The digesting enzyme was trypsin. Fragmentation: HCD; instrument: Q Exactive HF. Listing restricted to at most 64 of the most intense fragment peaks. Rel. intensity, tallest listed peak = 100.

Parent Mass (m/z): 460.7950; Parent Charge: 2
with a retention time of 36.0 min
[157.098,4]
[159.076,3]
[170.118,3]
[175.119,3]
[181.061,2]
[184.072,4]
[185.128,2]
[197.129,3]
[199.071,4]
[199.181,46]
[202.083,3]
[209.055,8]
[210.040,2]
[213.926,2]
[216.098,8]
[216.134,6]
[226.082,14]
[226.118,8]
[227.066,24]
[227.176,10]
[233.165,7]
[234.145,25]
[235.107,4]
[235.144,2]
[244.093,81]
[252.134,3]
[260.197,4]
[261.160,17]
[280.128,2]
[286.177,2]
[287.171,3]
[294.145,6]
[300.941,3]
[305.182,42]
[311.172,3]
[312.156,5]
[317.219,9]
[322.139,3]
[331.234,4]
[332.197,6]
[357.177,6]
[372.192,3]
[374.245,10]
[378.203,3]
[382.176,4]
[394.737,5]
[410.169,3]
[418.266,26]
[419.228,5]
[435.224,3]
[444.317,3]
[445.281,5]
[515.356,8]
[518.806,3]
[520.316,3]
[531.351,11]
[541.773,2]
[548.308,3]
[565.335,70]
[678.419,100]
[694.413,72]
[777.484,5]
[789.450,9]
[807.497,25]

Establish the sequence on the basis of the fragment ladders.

Precursor m/z 460.7950, charge 2+, neutral mass 919.575 Da.

In the y series, reading runs from the C-terminus and begins at water plus a proton (19.018):
y2 260.197: +241.179 = a gap consistent with K + L/I
y3 317.219: +57.022 = G
y(n) 531.351: +214.132 = a gap consistent with L/I + T
y(n) 694.413: +163.062 = Y
y(n) 807.497: +113.084 = L/I
The last y ion falls 113.09 short of MH+, which corresponds to L/I

Sequence with mass gaps: LLY[214.132]G[241.179]. I and L are not distinguished.

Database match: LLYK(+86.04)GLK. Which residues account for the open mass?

- K(+86.04): calculated 214.132, observed 214.132
- LK: calculated 241.179, observed 241.179
The peptide's calculated mass is 919.574 Da.

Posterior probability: 0.90
Peak annotations: 199.181 a2 | 227.176 b2 | 260.197 y2 | 317.219 y3 | 435.224 int YK(+86.04)G | 531.351 y4 | 548.308 int LYK(+86.04)G | 694.413 y5 | 807.497 y6